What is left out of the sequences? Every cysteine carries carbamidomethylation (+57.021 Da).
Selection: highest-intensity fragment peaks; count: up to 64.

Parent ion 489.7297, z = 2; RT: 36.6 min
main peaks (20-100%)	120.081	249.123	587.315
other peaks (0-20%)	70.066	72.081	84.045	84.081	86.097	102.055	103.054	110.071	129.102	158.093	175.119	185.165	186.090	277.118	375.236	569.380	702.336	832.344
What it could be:
* FEDPDSIR: firm
Calculated monoisotopic mass: 977.4454 Da
Error: -0.6 ppm
Share of listed intensity explained: 91%
Cleavages seen: 4 of 7
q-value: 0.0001
Neutral mass: 977.445 Da
Annotation:
* 175.119 = y(1)
* 375.236 = y(3)
* 587.315 = y(5)
* 702.336 = y(6)
* 277.118 = b(2)
* 158.093 = y(1)-NH3
* 249.123 = a(2)
* 70.066 = P immonium
* 84.045 = E-H2O immonium
* 86.097 = L/I immonium
* 102.055 = E immonium
* 120.081 = F immonium

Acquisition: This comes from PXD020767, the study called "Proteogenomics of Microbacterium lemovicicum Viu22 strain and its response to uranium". Source organism: Microbacterium sp. LEw-1055. Experimental condition: strain: Viu22. The protease here was trypsin. The instrument was Q Exactive HF.